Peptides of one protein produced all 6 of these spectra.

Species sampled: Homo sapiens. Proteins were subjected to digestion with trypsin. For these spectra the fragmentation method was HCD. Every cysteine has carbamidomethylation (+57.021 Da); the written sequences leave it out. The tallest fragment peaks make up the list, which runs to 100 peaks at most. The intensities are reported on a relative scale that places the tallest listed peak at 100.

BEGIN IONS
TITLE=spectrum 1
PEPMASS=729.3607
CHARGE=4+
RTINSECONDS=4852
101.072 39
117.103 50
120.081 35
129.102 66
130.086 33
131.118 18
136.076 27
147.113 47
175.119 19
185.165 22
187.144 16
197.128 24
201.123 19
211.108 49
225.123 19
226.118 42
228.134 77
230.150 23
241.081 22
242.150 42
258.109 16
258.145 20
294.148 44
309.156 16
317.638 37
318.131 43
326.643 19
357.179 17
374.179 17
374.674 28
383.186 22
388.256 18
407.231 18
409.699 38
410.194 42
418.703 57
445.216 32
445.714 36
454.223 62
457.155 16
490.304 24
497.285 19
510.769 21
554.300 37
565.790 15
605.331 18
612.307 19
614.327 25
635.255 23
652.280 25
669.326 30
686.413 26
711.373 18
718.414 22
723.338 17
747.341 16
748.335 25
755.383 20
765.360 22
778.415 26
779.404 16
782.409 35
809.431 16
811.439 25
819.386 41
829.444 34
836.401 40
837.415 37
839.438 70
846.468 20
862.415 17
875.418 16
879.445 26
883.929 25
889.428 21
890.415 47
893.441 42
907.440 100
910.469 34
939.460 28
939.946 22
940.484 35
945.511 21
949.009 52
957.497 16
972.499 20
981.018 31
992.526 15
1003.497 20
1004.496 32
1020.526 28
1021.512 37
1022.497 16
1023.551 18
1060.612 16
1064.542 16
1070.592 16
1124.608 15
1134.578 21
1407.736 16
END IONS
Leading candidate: QHRDDLAALQEESSSLLQDKM(+15.99)DLQK
ID confidence: 99%
Not ruled out: nothing close
Explained peaks:
101.072 → a1+
129.102 → y1-H2O+
130.086 → y1-NH3+
147.113 → y1+
201.123 → internal SL
242.150 → internal LQ
258.109 → internal QE
258.145 → y2-NH3+
317.638 → b5-H2O++
318.131 → b5-NH3++
326.643 → b5++
357.179 → internal LQD
374.179 → b6-H2O++
374.674 → b6-NH3++
383.186 → b6++
388.256 → y3+
409.699 → b7-H2O++
410.194 → b7-NH3++
418.703 → b7++
445.216 → b8-H2O++
445.714 → b8-NH3++
454.223 → b8++
510.769 → b9++
565.790 → b10-H2O++
635.255 → b5-NH3+
652.280 → b5+
711.373 → y12++
748.335 → b6-NH3+
765.360 → b6+
778.415 → y6+
819.386 → b7-NH3+
829.444 → y7-CH4SO+
836.401 → b7+
879.445 → a8+
883.929 → y15++
889.428 → b8-H2O+
890.415 → b8-NH3+
893.441 → y7+
907.440 → b8+
957.497 → y8-CH4SO+
972.499 → y17-CH4SO++
992.526 → a9+
1003.497 → b9-NH3+
1004.496 → y17++
1020.526 → b9+
1021.512 → y8+
1070.592 → y9-CH4SO+
1134.578 → y9+

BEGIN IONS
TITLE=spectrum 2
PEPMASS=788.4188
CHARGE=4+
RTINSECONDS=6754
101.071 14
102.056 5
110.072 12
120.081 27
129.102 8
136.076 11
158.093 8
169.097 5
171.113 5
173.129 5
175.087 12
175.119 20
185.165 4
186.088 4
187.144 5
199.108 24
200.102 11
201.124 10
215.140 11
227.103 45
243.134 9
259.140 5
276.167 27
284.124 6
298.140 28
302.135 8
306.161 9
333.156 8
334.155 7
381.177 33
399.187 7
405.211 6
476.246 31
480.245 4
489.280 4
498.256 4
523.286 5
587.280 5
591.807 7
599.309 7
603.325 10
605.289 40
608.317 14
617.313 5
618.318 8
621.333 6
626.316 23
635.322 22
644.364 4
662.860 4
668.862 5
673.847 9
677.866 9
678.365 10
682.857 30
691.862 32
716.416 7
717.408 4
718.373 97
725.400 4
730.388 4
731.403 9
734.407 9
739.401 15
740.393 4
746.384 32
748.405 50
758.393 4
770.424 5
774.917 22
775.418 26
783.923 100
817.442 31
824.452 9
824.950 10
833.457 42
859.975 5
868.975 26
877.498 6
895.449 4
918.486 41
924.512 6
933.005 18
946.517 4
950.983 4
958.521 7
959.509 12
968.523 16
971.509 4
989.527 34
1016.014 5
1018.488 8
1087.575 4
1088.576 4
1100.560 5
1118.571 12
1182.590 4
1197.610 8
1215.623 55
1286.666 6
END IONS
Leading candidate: ELAGLHHSLSHSLLAVAQAPEATVLEAETR
ID confidence: 99%
Not ruled out: nothing close
Explained peaks:
101.071 → imm(Q)
102.056 → a1+
110.072 → imm(H)
158.093 → y1-NH3+
169.097 → internal AP
171.113 → internal GL
173.129 → internal SL-CO
175.119 → y1+
199.108 → internal PE-CO
200.102 → internal AQ
201.124 → internal SL
215.140 → a2+
227.103 → internal PE
243.134 → b2+
259.140 → y2-NH3+
276.167 → y2+
284.124 → internal EAT-H2O
298.140 → internal APE
302.135 → internal EAT
399.187 → internal PEAT
405.211 → y3+
476.246 → y4+
498.256 → internal PEATV
587.280 → y5-H2O+
591.807 → b11++
599.309 → y11-H2O++
603.325 → b6-H2O+
605.289 → y5+
608.317 → y11++
621.333 → b6+
626.316 → b12-H2O++
635.322 → b12++
678.365 → b20+++
682.857 → b13-H2O++
691.862 → b13++
718.373 → y6+
739.401 → b14-H2O++
748.405 → b14++
758.393 → b7+
774.917 → b15-H2O++
775.418 → b15-H2O++ 13C
783.923 → b15++
817.442 → y7+
824.452 → b16-H2O++
824.950 → b16-H2O++ 13C
833.457 → b16++
859.975 → b17-H2O++
868.975 → b17++
918.486 → y8+
933.005 → b18++
968.523 → b19++
971.509 → y9-H2O+
989.527 → y9+
1088.576 → y21-NH3++
1100.560 → y10-H2O+
1118.571 → y10+
1197.610 → y11-H2O+
1215.623 → y11+
1286.666 → y12+

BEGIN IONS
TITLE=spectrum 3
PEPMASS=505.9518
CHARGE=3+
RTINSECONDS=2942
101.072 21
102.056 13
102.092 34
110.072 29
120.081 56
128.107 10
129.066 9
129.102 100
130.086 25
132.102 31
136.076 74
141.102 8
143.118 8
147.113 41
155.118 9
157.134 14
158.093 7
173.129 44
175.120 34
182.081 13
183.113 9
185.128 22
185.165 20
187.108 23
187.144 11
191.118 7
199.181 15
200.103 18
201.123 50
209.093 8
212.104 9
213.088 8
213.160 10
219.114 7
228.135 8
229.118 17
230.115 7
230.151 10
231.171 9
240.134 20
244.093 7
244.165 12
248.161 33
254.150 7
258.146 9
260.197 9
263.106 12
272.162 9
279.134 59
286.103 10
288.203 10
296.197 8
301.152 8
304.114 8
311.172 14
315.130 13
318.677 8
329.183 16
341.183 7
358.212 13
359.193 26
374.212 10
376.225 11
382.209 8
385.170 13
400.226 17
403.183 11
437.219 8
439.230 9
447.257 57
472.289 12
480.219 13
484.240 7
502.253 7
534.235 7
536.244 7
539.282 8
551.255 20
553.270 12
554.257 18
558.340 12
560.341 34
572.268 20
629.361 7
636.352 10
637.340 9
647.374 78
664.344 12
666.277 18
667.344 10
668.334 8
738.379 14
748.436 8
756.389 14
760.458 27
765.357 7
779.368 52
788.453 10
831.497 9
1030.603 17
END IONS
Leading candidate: EKAQDLALSLAQTK
ID confidence: 99%
Not ruled out: nothing close
Explained peaks:
101.072 → imm(Q)
102.056 → a1+
129.102 → y1-H2O+
130.086 → y1-NH3+
147.113 → y1+
230.151 → a2+
240.134 → b2-H2O+
248.161 → y2+
258.146 → b2+
272.162 → y5-NH3++
301.152 → internal AQT
311.172 → b3-H2O+
315.130 → internal AQD
329.183 → b3+
358.212 → y3-H2O+
359.193 → y3-NH3+
439.230 → b4-H2O+
447.257 → y4+
554.257 → b5-H2O+
560.341 → y5+
572.268 → b5+
629.361 → y6-H2O+
647.374 → y6+
667.344 → b6-H2O+
738.379 → b7-H2O+
756.389 → b7+
760.458 → y7+
831.497 → y8+

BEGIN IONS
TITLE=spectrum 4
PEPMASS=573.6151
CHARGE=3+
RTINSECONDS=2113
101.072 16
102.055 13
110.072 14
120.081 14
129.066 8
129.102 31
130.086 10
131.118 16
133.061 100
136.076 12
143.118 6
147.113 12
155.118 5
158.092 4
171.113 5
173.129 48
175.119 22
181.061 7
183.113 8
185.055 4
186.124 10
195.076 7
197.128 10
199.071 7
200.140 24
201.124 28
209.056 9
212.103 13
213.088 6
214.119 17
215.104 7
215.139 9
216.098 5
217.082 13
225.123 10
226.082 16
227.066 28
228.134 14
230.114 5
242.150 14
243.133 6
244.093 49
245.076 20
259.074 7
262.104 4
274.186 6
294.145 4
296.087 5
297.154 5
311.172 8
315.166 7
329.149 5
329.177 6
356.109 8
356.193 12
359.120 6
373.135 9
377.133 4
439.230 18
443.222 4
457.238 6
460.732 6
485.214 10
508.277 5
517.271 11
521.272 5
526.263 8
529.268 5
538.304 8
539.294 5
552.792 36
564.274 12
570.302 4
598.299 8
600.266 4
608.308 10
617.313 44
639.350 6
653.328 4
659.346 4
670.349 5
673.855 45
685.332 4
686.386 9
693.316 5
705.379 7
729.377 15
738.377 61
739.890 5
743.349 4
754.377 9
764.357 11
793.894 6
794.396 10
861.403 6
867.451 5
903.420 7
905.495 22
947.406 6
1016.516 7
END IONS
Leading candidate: DQELEALRAESQSSR
ID confidence: 99%
Not ruled out: nothing close
Explained peaks:
101.072 → imm(Q)
102.055 → imm(E)
158.092 → y1-NH3+
175.119 → y1+
216.098 → a2+
226.082 → b2-H2O+
227.066 → b2-NH3+
244.093 → b2+
356.109 → b3-NH3+
373.135 → b3+
460.732 → y8++
517.271 → y9++
552.792 → y10++
564.274 → y5+
608.308 → y11-H2O++
617.313 → y11++
673.855 → y12++
693.316 → y6+
729.377 → y13-H2O++
738.377 → y13++
764.357 → y7+
793.894 → y14-NH3++
794.396 → y14-NH3++ 13C
903.420 → y8-NH3+
1016.516 → y9-NH3+

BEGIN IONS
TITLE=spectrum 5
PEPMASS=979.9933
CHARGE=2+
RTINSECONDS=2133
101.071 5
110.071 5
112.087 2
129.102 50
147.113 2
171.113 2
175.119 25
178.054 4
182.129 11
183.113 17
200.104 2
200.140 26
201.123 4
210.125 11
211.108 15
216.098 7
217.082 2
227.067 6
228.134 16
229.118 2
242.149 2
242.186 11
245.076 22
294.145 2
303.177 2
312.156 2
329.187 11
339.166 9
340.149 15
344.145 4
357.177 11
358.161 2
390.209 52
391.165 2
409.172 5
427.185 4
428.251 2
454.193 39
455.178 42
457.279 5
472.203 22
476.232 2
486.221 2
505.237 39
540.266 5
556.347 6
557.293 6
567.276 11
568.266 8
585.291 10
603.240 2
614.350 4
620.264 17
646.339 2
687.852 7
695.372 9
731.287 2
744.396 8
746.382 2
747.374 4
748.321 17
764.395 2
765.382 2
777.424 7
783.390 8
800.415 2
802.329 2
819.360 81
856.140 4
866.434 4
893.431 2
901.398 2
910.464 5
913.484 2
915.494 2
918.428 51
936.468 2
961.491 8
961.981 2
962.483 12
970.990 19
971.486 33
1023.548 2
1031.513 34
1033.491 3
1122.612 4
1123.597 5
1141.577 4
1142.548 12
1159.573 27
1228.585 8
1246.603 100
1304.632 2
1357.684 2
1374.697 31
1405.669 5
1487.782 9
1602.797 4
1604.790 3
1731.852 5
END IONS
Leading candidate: QVEDLKSQLVAQDDSQR
ID confidence: 99%
Not ruled out: nothing close
Explained peaks:
101.071 → a1+
112.087 → imm(R-NH3)
171.113 → internal VA
175.119 → y1+
200.104 → internal AQ
200.140 → a2+
201.123 → internal VE-CO
210.125 → b2-H2O+
211.108 → b2-NH3+
216.098 → internal SQ
217.082 → internal ED-CO
227.067 → internal ED-H2O
228.134 → b2+
229.118 → internal VE
242.149 → internal QL
242.186 → internal LK
245.076 → internal ED
303.177 → y2+
339.166 → b3-H2O+
340.149 → b3-NH3+
344.145 → internal VED
357.177 → b3+
358.161 → internal EDL
390.209 → y3+
428.251 → internal SQLV
454.193 → b4-H2O+
455.178 → b4-NH3+
457.279 → internal LKSQ
472.203 → b4+
505.237 → y4+
557.293 → a5+
567.276 → b5-H2O+
568.266 → b5-NH3+
585.291 → b5+
603.240 → y5-NH3+
620.264 → y5+
687.852 → y12++
695.372 → b6-H2O+
744.396 → y13++
748.321 → y6+
783.390 → b7-NH3+
800.415 → b7+
802.329 → y7-NH3+
819.360 → y7+
866.434 → y15++
901.398 → y8-NH3+
910.464 → b8-H2O+
918.428 → y8+
970.990 → parent-H2O++
971.486 → parent-NH3++
1023.548 → b9-H2O+
1031.513 → y9+
1122.612 → b10-H2O+
1123.597 → b10-NH3+
1142.548 → y10-NH3+
1159.573 → y10+
1228.585 → y11-H2O+
1246.603 → y11+
1374.697 → y12+
1487.782 → y13+
1602.797 → y14+
1731.852 → y15+

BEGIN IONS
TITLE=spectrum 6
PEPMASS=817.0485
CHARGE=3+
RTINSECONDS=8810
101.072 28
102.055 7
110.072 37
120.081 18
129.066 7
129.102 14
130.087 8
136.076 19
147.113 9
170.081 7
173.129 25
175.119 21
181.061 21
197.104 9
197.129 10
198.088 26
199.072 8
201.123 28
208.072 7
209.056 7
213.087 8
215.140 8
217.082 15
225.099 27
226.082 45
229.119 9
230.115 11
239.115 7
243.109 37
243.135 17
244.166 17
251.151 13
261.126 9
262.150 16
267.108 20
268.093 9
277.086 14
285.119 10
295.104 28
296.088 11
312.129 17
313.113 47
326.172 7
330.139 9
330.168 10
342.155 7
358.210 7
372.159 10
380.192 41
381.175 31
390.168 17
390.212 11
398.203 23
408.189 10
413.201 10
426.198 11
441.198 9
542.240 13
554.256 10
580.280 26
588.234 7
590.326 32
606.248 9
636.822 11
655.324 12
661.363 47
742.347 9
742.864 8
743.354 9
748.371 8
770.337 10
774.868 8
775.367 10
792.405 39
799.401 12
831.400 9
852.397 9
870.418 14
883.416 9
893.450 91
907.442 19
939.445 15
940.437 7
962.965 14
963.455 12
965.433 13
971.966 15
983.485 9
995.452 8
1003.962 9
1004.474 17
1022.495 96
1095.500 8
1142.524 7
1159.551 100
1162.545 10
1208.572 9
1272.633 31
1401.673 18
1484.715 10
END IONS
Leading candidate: QNSLESELM(+15.99)ELHETMASLQSR
ID confidence: 99%
Not ruled out: nothing close
Explained peaks:
101.072 → a1+
102.055 → imm(E)
110.072 → imm(H)
173.129 → internal SL-CO
175.119 → y1+
199.072 → internal ES-H2O
201.123 → internal SL
215.140 → internal LE-CO
217.082 → internal ES
225.099 → b2-H2O+
226.082 → b2-NH3+
239.115 → internal HE-CO
243.109 → b2+
243.135 → internal LE
251.151 → internal LH
261.126 → internal LM(+15.99)
262.150 → y2+
267.108 → internal HE
277.086 → internal M(+15.99)E
312.129 → b3-H2O+
313.113 → b3-NH3+
330.139 → b3+
330.168 → internal SLE
372.159 → internal ELM(+15.99)-H2O
380.192 → internal ELH
390.168 → internal ELM(+15.99)
390.212 → y3+
426.198 → b4-NH3+
554.256 → b5-H2O+
580.280 → y10++
590.326 → y5+
636.822 → y11++
661.363 → y6+
742.864 → y13-CH4SO++
770.337 → b7-H2O+
774.868 → y13++
775.367 → y7-NH3+
792.405 → y7+
799.401 → y14-CH4SO++
831.400 → y14++
883.416 → b8-H2O+
893.450 → y8+
907.442 → y16-CH4SO++
939.445 → y16++
971.966 → y17-CH4SO++
995.452 → y17-NH3++
1003.962 → y17++
1004.474 → y9-H2O+
1022.495 → y9+
1095.500 → y19-NH3++
1142.524 → y10-NH3+
1159.551 → y10+
1272.633 → y11+
1401.673 → y12+
1484.715 → y13-CH4SO+

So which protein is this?
Centrosome-associated protein CEP250 (CEP250, Q9BV73).